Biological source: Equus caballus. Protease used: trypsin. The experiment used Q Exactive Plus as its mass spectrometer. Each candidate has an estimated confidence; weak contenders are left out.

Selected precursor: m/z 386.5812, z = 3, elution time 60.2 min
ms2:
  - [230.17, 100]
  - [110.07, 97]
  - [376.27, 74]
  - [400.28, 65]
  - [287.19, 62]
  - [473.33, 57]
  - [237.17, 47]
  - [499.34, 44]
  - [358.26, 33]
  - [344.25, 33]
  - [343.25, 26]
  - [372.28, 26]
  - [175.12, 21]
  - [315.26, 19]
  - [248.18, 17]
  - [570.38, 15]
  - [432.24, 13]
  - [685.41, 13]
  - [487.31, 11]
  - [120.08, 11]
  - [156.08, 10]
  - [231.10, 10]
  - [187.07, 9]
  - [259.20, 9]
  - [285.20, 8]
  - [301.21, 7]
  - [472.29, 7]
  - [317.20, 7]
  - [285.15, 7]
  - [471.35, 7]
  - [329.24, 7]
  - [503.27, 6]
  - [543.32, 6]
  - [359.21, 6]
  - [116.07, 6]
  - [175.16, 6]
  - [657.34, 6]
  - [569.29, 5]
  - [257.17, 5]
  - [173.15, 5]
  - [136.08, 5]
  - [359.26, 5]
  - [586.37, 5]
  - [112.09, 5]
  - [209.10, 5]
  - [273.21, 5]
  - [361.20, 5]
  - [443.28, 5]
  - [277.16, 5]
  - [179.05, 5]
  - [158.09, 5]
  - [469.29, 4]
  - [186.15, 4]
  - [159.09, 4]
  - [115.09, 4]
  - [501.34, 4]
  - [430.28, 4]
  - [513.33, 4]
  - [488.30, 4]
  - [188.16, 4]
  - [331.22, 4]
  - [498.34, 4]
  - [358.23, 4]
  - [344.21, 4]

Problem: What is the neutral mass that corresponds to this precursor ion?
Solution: 1156.722 Da, from (m/z − 1.00728) × 3.

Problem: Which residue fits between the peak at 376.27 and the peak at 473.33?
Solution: The interval measures 97.06 and matches proline (P), residue mass 97.05.

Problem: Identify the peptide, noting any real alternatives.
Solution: [TMT6plex]-GIVADPK[TMT6plex]
Est. probability: 0.99
Not ruled out: nothing close

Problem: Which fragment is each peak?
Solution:
* 376.27 = y1
* 473.33 = y2
* 237.17 = y2 2+
* 287.19 = b1
* 400.28 = b2
* 499.34 = b3
* 570.38 = b4
* 685.41 = b5
* 358.26 = y1-H2O
* 259.20 = a1
* 372.28 = a2
* 471.35 = a3
* 187.07 = internal AD
* 230.17 = whole tag

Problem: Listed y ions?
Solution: y1 and y2.